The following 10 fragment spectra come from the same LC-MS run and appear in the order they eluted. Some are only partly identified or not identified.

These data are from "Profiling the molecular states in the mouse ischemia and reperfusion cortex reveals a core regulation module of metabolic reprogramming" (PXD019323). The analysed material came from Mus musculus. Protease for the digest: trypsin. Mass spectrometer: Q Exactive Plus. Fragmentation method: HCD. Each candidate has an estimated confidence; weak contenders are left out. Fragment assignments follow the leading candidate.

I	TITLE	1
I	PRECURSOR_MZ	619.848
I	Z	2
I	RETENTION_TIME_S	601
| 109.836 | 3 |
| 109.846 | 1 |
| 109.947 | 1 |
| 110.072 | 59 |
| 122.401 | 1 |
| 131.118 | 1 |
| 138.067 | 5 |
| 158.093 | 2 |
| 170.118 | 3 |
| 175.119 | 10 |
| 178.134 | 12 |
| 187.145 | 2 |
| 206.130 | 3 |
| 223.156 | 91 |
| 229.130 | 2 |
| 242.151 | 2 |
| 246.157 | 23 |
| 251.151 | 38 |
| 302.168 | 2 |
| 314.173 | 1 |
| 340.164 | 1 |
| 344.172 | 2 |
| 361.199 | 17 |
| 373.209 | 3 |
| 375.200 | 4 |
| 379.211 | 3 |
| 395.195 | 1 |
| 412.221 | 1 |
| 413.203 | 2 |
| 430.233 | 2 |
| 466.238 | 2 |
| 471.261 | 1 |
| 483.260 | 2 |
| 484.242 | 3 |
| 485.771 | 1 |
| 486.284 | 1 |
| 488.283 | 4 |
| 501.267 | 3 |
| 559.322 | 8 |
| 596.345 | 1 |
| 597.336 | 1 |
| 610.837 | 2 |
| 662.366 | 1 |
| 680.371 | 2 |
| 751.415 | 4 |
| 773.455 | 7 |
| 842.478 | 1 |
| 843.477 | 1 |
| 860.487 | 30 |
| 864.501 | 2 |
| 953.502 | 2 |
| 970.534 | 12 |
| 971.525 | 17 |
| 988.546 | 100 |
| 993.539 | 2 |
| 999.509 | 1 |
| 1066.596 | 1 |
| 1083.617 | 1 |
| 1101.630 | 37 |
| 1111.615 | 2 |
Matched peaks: 110.072: immonium H, 158.093: y1-NH3, 175.119: y1, 223.156: a2, 229.130: y2-NH3, 242.151: IQ internal, 246.157: y2, 251.151: b2, 314.173: AIE internal, 361.199: b3-H2O, 373.209: SK[hydroxyisobutyryl]A internal, 375.200: y3, 379.211: b3, 412.221: QSK[hydroxyisobutyryl]-H2O internal, 430.233: QSK[hydroxyisobutyryl] internal, 466.238: b4, 471.261: y4-NH3, 485.771: y8-H2O 2+, 488.283: y4, 501.267: QSK[hydroxyisobutyryl]A internal, 559.322: y5, 662.366: b5-H2O, 680.371: b5, 751.415: b6, 773.455: y6, 842.478: y7-H2O, 843.477: y7-H2O 13C, 860.487: y7, 864.501: b7, 970.534: y8-H2O, 971.525: y8-NH3, 988.546: y8, 993.539: b8, 1083.617: y9-H2O, 1101.630: y9
ID: HIQSK[hydroxyisobutyryl]AIEAR (confidence 90%)

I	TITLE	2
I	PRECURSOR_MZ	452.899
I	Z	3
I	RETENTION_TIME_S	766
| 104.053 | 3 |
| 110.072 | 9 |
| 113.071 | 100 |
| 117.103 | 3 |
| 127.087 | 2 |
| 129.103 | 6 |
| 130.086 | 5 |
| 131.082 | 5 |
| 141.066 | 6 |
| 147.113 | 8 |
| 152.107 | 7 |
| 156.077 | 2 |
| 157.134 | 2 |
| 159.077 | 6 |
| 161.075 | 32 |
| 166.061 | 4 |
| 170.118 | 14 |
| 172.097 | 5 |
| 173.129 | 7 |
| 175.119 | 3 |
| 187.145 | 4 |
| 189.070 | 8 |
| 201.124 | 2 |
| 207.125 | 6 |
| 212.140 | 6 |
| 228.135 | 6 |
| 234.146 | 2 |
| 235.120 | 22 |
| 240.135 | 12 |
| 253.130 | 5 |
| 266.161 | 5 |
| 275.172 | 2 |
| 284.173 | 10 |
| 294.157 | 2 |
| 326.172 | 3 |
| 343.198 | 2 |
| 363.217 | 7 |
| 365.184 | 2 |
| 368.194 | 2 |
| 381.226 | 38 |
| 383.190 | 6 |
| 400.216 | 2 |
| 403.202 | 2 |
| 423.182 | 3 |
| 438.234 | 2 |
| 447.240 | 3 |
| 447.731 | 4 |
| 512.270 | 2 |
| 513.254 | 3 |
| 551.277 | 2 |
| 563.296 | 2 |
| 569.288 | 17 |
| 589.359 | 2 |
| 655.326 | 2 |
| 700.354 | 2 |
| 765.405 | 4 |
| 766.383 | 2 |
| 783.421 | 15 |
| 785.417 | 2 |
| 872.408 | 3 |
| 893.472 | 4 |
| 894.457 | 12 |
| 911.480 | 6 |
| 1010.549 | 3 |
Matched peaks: 104.053: immonium M, 110.072: immonium H, 129.103: y1-H2O, 130.086: y1-NH3, 147.113: y1, 161.075: a2, 189.070: b2, 266.161: y2-H2O, 284.173: y2, 363.217: y3-H2O, 381.226: y3, 403.202: K[hydroxyisobutyryl]GM internal, 423.182: GMPH internal, 447.731: y7-NH3 2+, 512.270: y4, 569.288: y5, 783.421: y6, 894.457: y7-NH3, 911.480: y7, 1010.549: y8
ID: GMGTVQK[hydroxyisobutyryl]GMPHK (confidence 90%)

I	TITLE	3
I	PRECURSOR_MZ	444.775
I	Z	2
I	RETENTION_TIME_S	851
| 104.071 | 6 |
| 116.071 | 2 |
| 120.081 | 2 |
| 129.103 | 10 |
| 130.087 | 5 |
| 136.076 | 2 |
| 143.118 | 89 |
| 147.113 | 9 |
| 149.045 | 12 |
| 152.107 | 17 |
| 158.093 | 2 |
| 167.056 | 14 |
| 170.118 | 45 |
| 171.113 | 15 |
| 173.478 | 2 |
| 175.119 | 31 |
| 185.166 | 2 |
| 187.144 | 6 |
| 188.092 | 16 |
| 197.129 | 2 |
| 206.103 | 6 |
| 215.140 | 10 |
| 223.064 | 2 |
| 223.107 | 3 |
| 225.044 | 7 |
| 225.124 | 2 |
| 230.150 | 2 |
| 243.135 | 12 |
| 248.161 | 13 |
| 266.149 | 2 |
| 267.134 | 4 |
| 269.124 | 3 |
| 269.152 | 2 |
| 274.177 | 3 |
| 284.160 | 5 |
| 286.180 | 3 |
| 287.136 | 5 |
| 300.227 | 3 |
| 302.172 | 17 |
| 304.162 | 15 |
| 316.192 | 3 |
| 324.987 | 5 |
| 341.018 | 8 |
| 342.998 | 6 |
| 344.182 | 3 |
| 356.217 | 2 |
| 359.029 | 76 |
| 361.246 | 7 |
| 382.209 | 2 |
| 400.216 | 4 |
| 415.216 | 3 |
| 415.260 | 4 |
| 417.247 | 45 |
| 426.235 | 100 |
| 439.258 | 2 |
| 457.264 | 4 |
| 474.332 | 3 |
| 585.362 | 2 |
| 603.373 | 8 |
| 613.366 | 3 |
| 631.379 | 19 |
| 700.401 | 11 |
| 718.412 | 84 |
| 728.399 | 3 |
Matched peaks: 129.103: y1-H2O, 130.087: y1-NH3, 147.113: y1, 230.150: y2-H2O, 248.161: y2, 269.152: b2-NH3, 286.180: b2, 361.246: y3, 415.216: b3, 474.332: y4, 585.362: y5-H2O, 603.373: y5
ID: AK[hydroxyisobutyryl]EILTK (confidence 30%); or AK[hydroxyisobutyryl]ELLTK (confidence 10%); or none of these (confidence 60%)
The I/L forms fit the peaks equally well.

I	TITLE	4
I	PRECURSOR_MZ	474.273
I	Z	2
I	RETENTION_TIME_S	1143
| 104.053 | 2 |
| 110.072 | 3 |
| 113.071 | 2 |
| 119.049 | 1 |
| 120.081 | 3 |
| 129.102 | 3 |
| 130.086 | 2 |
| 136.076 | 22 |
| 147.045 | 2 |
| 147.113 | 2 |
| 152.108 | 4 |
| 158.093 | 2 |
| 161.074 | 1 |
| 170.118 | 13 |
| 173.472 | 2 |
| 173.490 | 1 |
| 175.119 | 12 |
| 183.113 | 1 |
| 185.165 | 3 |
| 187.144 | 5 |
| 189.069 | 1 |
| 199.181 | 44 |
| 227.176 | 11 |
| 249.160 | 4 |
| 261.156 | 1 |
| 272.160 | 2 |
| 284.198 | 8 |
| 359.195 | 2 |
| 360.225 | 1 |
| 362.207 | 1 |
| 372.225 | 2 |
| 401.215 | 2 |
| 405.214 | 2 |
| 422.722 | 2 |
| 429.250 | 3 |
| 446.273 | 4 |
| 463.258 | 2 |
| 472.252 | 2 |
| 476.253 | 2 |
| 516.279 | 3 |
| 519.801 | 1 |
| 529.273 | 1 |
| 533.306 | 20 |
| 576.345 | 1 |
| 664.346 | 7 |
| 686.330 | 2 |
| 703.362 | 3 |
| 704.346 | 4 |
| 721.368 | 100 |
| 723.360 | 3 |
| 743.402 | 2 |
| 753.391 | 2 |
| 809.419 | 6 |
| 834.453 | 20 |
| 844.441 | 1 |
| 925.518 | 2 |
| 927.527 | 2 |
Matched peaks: 104.053: immonium M, 158.093: y1-NH3, 161.074: GM-CO internal, 175.119: y1, 189.069: GM internal, 199.181: a2, 227.176: b2, 272.160: GK[hydroxyisobutyryl] internal, 284.198: b3, 359.195: SGK[hydroxyisobutyryl] internal, 372.225: y2-NH3, 429.250: y3-NH3, 446.273: y3, 516.279: y4-NH3, 533.306: y4, 664.346: y5, 703.362: y6-H2O, 704.346: y6-NH3, 721.368: y6, 834.453: y7
ID: LLGMSGK[hydroxyisobutyryl]R (confidence 90%)

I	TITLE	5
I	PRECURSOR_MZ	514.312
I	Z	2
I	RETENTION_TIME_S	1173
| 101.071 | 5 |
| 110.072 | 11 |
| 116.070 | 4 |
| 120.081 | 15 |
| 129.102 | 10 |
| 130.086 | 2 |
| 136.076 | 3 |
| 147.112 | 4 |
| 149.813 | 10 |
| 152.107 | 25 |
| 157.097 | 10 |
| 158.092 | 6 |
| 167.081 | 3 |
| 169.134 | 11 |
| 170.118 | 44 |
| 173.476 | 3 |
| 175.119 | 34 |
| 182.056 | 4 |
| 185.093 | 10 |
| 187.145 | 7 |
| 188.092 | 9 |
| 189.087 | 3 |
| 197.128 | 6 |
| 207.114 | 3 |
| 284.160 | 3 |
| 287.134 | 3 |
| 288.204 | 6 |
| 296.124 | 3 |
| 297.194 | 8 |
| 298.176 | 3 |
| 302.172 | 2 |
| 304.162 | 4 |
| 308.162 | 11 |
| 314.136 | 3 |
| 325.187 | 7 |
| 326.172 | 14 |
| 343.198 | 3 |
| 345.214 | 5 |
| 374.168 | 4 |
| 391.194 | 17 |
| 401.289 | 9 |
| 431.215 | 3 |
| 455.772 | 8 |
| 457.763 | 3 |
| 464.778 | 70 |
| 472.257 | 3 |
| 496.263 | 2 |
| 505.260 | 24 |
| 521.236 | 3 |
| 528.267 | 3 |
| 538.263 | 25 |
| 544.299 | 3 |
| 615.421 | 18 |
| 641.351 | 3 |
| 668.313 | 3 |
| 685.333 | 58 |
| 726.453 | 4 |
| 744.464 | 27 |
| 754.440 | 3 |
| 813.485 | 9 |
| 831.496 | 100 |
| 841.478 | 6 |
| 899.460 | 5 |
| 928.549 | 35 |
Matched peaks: 157.097: PS-CO internal, 158.092: y1-NH3, 167.081: PS-H2O internal, 169.134: a2, 175.119: y1, 185.093: PS internal, 197.128: b2, 284.160: b3, 288.204: y2, 296.124: PSE-H2O internal, 314.136: PSE internal, 401.289: y3, 431.215: SEK[hydroxyisobutyryl] internal, 455.772: y7-H2O 2+, 464.778: y7 2+, 528.267: PSEK[hydroxyisobutyryl] internal, 544.299: SEK[hydroxyisobutyryl]I internal, 615.421: y4, 641.351: PSEK[hydroxyisobutyryl]I internal, 726.453: y5-H2O, 744.464: y5, 754.440: PSEK[hydroxyisobutyryl]IL internal, 813.485: y6-H2O, 831.496: y6, 928.549: y7
ID: VPSEK[hydroxyisobutyryl]ILR (confidence 90%)

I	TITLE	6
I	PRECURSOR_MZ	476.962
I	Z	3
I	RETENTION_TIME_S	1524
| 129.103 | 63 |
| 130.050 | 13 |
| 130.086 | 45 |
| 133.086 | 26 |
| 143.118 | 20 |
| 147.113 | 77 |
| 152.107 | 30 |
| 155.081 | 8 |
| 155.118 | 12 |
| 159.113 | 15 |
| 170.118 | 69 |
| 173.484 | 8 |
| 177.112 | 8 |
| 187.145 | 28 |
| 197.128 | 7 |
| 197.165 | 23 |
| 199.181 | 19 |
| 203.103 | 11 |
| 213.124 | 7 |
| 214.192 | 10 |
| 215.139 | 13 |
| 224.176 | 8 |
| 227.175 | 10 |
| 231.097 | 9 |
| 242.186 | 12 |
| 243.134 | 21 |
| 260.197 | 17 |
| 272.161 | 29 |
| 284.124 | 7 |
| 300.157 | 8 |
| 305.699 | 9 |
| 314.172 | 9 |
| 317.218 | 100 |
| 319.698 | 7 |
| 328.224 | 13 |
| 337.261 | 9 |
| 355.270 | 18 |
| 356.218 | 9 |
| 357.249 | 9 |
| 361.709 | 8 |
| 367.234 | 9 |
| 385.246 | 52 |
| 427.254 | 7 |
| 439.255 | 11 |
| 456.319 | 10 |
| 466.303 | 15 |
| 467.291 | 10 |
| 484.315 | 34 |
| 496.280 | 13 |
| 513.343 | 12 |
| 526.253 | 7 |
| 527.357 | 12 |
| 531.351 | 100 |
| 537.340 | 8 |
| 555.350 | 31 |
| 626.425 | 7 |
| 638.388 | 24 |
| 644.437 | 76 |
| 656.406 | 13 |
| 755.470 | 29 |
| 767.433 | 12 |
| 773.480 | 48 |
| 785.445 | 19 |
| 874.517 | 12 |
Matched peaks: 129.103: y1-H2O, 130.086: y1-NH3, 147.113: y1, 159.113: y3 2+, 199.181: LL-CO internal, 203.103: TE-CO internal, 214.192: a2, 215.139: LE-CO internal, 224.176: b2-H2O, 227.175: LL internal, 231.097: TE internal, 242.186: b2, 243.134: LE internal, 260.197: y2, 272.161: K[hydroxyisobutyryl]G internal, 314.172: LEA internal, 317.218: y3, 319.698: b6-H2O 2+, 328.224: LK[hydroxyisobutyryl] internal, 337.261: b3-H2O, 355.270: b3, 356.218: LLE internal, 385.246: LK[hydroxyisobutyryl]G internal, 427.254: LLEA internal, 456.319: a4, 466.303: b4-H2O, 467.291: b4-NH3, 484.315: b4, 513.343: y4-H2O, 527.357: a5, 531.351: y4, 537.340: b5-H2O, 555.350: b5, 638.388: b6-H2O, 644.437: y5, 656.406: b6, 755.470: y6-H2O, 767.433: b7-H2O, 773.480: y6, 785.445: b7, 874.517: y7
ID: KLLEATELK[hydroxyisobutyryl]GIK (confidence 90%)

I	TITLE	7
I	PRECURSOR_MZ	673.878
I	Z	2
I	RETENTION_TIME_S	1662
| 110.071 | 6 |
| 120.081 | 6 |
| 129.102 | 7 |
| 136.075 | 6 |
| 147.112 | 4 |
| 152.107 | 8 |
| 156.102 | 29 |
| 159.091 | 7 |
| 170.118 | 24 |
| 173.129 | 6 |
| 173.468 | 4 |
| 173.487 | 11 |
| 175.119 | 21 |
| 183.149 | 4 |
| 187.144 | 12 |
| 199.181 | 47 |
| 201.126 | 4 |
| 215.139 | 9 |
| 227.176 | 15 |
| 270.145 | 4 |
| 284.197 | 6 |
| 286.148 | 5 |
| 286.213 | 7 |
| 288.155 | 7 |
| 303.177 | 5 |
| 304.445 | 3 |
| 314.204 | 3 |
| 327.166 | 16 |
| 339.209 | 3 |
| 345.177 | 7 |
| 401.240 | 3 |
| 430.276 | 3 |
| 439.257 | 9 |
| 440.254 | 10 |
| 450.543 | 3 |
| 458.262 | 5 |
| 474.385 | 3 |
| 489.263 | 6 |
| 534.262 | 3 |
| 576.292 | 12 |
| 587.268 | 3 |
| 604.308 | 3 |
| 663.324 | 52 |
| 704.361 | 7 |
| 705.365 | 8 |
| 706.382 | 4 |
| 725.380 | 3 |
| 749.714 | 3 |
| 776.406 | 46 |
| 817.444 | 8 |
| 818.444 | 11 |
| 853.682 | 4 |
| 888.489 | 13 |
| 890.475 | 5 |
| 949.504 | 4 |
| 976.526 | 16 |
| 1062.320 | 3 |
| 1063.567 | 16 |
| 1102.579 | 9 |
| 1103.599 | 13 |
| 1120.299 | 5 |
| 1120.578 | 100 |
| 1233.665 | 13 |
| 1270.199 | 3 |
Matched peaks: 159.091: immonium W, 173.129: LS-CO internal, 175.119: y1, 199.181: a2, 201.126: LS internal, 227.176: b2, 270.145: SK[Lactyl]-H2O internal, 284.197: b3, 286.148: y2-NH3, 288.155: SK[Lactyl] internal, 303.177: y2, 327.166: GSK[Lactyl]-H2O internal, 345.177: GSK[Lactyl] internal, 401.240: SK[Lactyl]L internal, 458.262: LGSK[Lactyl] internal, 489.263: y3, 576.292: y4, 663.324: y5, 776.406: y6, 976.526: y7, 1063.567: y8, 1102.579: y9-H2O, 1120.578: y9, 1233.665: y10
ID: ILGSK[Lactyl]LSSWQR (confidence 90%)

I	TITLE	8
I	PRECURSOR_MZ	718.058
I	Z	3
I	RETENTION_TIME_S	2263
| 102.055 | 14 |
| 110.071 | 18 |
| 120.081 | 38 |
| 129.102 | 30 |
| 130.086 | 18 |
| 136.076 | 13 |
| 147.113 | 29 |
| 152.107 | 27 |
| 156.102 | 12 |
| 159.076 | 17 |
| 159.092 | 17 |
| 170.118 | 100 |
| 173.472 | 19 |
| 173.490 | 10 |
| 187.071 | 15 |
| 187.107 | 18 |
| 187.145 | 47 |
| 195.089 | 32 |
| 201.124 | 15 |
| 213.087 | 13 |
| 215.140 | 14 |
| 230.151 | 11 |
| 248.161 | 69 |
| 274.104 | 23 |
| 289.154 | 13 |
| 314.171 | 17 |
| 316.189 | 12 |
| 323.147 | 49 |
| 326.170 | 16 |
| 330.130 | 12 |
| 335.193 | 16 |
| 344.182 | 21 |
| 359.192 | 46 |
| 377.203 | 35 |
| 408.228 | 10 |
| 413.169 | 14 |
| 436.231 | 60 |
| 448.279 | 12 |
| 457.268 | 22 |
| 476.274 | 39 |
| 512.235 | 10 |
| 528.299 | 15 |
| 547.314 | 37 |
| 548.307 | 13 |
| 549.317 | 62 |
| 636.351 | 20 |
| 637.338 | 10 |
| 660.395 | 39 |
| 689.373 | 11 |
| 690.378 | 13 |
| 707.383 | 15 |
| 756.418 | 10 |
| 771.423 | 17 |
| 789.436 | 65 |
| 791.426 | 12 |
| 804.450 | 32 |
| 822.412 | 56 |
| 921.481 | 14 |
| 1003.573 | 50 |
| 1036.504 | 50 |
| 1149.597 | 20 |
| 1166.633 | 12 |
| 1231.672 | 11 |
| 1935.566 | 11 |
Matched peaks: 129.102: y1-H2O, 130.086: y1-NH3, 136.076: immonium Y, 147.113: y1, 215.140: y3-NH3 2+, 637.338: b13-H2O 2+, 804.450: y6, 822.412: b8, 921.481: b9, 1003.573: y9, 1036.504: b10, 1149.597: b11, 1231.672: y11
ID: GLTYKDSGVDIAAGNMLVK[Lactyl]K (confidence 35%); or none of these (confidence 65%)

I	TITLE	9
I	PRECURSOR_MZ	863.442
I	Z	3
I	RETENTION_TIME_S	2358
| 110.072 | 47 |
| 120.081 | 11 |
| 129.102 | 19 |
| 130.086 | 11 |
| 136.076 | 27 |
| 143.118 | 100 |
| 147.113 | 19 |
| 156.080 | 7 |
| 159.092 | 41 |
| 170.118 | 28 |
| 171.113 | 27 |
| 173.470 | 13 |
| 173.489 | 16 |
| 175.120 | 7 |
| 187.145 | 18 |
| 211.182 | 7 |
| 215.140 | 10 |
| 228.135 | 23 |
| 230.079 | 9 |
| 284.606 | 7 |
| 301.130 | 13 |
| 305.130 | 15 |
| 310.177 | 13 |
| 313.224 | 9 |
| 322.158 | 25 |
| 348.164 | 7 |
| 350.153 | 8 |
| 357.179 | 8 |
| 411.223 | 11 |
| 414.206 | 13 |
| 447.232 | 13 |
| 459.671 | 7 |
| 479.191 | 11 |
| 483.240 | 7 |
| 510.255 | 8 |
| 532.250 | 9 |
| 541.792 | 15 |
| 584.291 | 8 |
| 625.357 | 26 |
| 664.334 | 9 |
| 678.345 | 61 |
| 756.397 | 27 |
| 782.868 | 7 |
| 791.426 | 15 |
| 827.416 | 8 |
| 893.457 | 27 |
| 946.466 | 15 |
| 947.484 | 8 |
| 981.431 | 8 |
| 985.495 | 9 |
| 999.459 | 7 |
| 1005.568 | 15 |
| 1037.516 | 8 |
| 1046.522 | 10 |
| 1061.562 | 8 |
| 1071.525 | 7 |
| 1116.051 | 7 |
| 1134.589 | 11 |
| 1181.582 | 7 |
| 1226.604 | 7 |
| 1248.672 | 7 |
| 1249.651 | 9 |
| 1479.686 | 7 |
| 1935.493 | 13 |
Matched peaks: 110.072: immonium H, 129.102: y1-H2O, 130.086: y1-NH3, 136.076: immonium Y, 143.118: a2, 147.113: y1, 159.092: immonium W, 171.113: b2, 228.135: b3, 230.079: ND internal, 301.130: HY internal, 310.177: y2, 357.179: IEN internal, 411.223: y3, 447.232: y6 2+, 483.240: HMK[hydroxyisobutyryl] internal, 584.291: HMK[hydroxyisobutyryl]T internal, 625.357: y4, 756.397: y5, 893.457: y6, 946.466: y14 2+, 1249.651: y9
ID: GIGIENIHYLNDGLWHMK[hydroxyisobutyryl]TYK (confidence 90%)

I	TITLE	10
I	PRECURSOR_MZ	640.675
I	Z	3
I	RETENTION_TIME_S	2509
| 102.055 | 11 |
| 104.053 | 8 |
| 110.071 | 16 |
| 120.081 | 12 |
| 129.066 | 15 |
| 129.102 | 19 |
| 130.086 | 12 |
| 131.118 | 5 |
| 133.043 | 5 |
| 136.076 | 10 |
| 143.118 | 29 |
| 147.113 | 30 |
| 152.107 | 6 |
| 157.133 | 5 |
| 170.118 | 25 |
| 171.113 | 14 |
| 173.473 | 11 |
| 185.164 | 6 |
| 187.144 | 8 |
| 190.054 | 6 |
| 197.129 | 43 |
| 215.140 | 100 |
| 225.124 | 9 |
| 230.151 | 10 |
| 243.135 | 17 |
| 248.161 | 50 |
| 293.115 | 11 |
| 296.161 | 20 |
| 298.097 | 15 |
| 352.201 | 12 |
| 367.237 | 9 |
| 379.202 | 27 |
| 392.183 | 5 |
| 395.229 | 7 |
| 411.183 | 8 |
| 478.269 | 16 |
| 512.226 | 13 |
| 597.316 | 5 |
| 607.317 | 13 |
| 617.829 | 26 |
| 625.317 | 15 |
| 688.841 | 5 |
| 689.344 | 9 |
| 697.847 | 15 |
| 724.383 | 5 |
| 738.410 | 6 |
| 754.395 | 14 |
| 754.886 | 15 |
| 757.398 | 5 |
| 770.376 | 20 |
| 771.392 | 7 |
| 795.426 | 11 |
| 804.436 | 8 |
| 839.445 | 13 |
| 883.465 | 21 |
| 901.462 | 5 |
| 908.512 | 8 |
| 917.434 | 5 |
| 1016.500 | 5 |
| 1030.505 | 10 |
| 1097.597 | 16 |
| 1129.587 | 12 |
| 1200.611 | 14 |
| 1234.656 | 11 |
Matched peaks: 102.055: a1, 104.053: immonium M, 110.071: immonium H, 129.102: y1-H2O, 130.086: y1-NH3, 133.043: immonium C(cam), 136.076: immonium Y, 143.118: AV-CO internal, 147.113: y1, 171.113: AV internal, 215.140: a2, 225.124: b2-H2O, 230.151: y2-H2O, 243.135: b2, 248.161: y2, 293.115: YE internal, 296.161: b3-H2O, 298.097: C[Carbamidomethyl]H internal, 352.201: HK[hydroxyisobutyryl] internal, 379.202: y3, 392.183: YEV internal, 395.229: b4-H2O, 411.183: LC[Carbamidomethyl]H internal, 478.269: y4, 512.226: C[Carbamidomethyl]HK[hydroxyisobutyryl] internal, 607.317: y5, 617.829: y9 2+, 625.317: LC[Carbamidomethyl]HK[hydroxyisobutyryl] internal, 688.841: y10-H2O 2+, 689.344: y10-NH3 2+, 697.847: y10 2+, 754.395: y11 2+, 770.376: y6, 839.445: y13 2+, 883.465: y7, 1097.597: y8, 1234.656: y9
ID: EIAVLC[Carbamidomethyl]HK[hydroxyisobutyryl]LYEVMTK (confidence 90%)